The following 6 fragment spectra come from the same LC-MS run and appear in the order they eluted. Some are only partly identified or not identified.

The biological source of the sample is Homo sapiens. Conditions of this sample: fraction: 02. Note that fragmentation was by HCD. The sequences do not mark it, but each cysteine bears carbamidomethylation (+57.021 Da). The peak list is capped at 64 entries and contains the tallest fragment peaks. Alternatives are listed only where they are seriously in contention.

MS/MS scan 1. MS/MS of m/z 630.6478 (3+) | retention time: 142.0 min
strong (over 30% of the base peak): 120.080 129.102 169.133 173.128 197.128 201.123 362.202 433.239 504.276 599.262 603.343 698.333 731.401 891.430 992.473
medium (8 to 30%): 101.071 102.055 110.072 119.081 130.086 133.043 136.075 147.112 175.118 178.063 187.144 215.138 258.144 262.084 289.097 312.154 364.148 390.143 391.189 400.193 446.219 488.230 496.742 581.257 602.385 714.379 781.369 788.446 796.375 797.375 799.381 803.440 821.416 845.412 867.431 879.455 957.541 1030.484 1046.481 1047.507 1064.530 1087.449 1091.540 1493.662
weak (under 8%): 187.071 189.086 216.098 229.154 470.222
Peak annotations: 147.112 [y1], 362.202 [y3], 433.239 [y4], 504.276 [y5], 603.343 [y6], 731.401 [y7], 891.430 [y8], 446.219 [y8^2+], 992.473 [y9], 496.742 [y9^2+], 1091.540 [y10], 845.412 [y16^2+], 201.123 [b2], 799.381 [b8], 129.102 [y1-18], 130.086 [y1-17], 258.144 [y2-17], 714.379 [y7-17], 488.230 [y9-17^2+], 781.369 [b8-18], 173.128 [a2], 169.133 [int. PV-28], 197.128 [int. PV], 216.098 [int. SQ], 262.084 [int. TC], 289.097 [int. CQ], 312.154 [int. PVD], 390.143 [int. TCQ], 470.222 [int. PVDGT], 599.262 [int. PVDGTE], 101.071 [immonium Q], 102.055 [immonium E], 133.043 [immonium C(cam)]
Sequences that fit: {"SLPVDGTEVTCQVAASQK": 0.99}
Precursor error: +0.8 ppm | Bonds covered: 10 of 17 | Neutral mass: 1888.922 Da

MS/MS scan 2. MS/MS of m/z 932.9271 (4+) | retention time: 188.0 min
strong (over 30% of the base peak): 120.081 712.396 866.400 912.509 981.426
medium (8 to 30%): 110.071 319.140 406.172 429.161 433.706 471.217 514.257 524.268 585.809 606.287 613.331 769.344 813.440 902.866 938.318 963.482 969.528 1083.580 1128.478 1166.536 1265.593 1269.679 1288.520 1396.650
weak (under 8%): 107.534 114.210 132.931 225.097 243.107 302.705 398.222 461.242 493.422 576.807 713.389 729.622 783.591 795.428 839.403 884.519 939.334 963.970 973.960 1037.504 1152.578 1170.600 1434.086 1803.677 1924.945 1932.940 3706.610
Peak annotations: 319.140 [y2], 406.172 [y3], 606.287 [y5], 769.344 [y6], 866.400 [y7], 433.706 [y7^2+], 981.426 [y8], 1128.478 [y9], 1288.520 [y10], 1803.677 [y15], 514.257 [b4], 613.331 [b5], 712.396 [b6], 813.440 [b7], 912.509 [b8], 969.528 [b9], 1083.580 [b10], 1170.600 [b11], 585.809 [b11^2+], 1269.679 [b12], 1924.945 [b18], 120.081 [b2-17^2+], 795.428 [b7-18], 398.222 [b7-18^2+], 1152.578 [b11-18], 576.807 [b11-18^2+], 884.519 [a8], 225.097 [int. SH], 243.107 [int. NQ], 429.161 [int. PTDD], 110.071 [immonium H]
Sequences that fit: {"VREEVVTVGNSVNEGLNQPTDDSCFDPYTVSHY via the M+1 peak": 0.90}
Bonds covered: 18 of 32 | Neutral mass: 3727.679 Da (M+1 peak)

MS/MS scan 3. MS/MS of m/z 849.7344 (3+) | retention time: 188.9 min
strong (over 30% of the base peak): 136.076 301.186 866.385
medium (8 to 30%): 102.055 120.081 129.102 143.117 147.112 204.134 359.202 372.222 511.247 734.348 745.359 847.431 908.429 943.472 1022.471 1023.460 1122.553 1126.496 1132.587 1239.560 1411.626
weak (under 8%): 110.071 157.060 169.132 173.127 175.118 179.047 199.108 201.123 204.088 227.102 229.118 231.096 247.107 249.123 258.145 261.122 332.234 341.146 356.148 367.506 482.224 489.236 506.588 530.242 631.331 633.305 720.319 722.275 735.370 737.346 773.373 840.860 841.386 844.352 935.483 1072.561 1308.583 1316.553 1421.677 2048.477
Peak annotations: 147.112 [y1], 204.134 [y2], 301.186 [y3], 372.222 [y4], 631.331 [y6], 745.359 [y7], 908.429 [y8], 1022.471 [y9], 511.247 [b5], 737.346 [b7], 866.385 [b8], 1126.496 [b10], 1411.626 [b13], 129.102 [y1-18], 720.319 [b7-17], 143.117 [a2], 199.108 [int. PE-28], 201.123 [int. LD-28], 227.102 [int. PE], 229.118 [int. LD], 261.122 [int. PY], 341.146 [int. PEN], 489.236 [int. PYLD], 102.055 [immonium E], 136.076 [immonium Y]
Sequences that fit: {"LGPENPEEPYLDGINYNCVAPGK via the M+1 peak": 0.50, "LGPENPEEPYLDGIN[Deamidated]YNCVAPGK": 0.40}
Deamidation and a 13C precursor both add about 1 Da.
Neutral mass: 2546.181 Da (M+1 peak)

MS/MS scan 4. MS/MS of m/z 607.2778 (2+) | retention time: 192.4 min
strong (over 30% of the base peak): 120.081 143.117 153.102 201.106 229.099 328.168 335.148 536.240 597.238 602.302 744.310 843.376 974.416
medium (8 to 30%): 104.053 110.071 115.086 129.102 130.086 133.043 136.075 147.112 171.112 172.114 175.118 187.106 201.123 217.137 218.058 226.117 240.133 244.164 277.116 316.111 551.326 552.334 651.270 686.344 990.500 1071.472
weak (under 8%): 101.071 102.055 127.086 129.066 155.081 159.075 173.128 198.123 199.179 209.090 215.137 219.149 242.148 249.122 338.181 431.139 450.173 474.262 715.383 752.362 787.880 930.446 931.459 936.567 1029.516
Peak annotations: 175.118 [y1], 335.148 [y2], 450.173 [y3], 597.238 [y4], 744.310 [y5], 843.376 [y6], 974.416 [y7], 1071.472 [y8], 536.240 [y8^2+], 240.133 [b3], 115.086 [a2], 201.106 [int. PM-28], 229.099 [int. PM], 328.168 [int. PMV], 104.053 [immonium M], 120.081 [immonium F], 133.043 [immonium C(cam)]
Sequences that fit: {"AAPMVFFDCR": 0.99}
Precursor error: -0.8 ppm | Bonds covered: 8 of 9 | Neutral mass: 1212.541 Da

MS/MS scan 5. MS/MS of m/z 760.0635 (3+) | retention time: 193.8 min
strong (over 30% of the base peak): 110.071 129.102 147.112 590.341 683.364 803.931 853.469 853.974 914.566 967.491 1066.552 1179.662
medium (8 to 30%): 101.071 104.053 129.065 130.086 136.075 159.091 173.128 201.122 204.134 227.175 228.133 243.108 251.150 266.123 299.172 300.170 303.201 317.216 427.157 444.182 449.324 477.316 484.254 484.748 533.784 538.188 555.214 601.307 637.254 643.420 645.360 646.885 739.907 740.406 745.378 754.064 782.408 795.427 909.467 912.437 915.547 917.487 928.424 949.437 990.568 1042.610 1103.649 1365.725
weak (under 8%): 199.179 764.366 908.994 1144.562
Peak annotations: 147.112 [y1], 204.134 [y2], 317.216 [y3], 645.360 [y7], 782.408 [y8], 967.491 [y10], 484.254 [y10^2+], 1066.552 [y11], 533.784 [y11^2+], 1365.725 [y13], 683.364 [y13^2+], 739.907 [y14^2+], 803.931 [y15^2+], 853.469 [y16^2+], 917.487 [y17^2+], 129.065 [b2], 444.182 [b5], 912.437 [b9], 129.102 [y1-18], 130.086 [y1-17], 795.427 [y15-17^2+], 908.994 [y17-17^2+], 427.157 [b5-17], 555.214 [b6-17], 101.071 [a2], 228.133 [int. QV], 243.108 [int. NQ], 266.123 [int. QH], 300.170 [int. LW], 110.071 [immonium H], 159.091 [immonium W], 740.406 [y14^2+ isotope], 853.974 [y16^2+ isotope]
Sequences that fit: {"AGSNNQVQLWLVGQHGEAALGK via the M+1 peak": 0.90}
Bonds covered: 13 of 21 | Neutral mass: 2277.169 Da (M+1 peak)

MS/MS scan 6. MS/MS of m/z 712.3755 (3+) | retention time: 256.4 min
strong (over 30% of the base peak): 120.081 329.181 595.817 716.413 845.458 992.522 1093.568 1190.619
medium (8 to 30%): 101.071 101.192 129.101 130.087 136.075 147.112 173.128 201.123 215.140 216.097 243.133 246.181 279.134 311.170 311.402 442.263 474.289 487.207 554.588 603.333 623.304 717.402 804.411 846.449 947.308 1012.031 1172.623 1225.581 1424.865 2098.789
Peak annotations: 147.112 [y1], 246.181 [y2], 474.289 [y4], 603.333 [y5], 716.413 [y6], 845.458 [y7], 992.522 [y8], 1093.568 [y9], 1190.619 [y10], 595.817 [y10^2+], 201.123 [b2], 329.181 [b3], 442.263 [b4], 129.101 [y1-18], 130.087 [y1-17], 1172.623 [y10-18], 311.170 [b3-18], 173.128 [a2], 215.140 [int. EL-28], 216.097 [int. SQ], 243.133 [int. EL], 101.071 [immonium Q], 120.081 [immonium F]
Sequences that fit: {"ISQLLDTSSPTFELEDLVK": 0.99}
Precursor error: +0.1 ppm | Bonds covered: 12 of 18 | Neutral mass: 2134.105 Da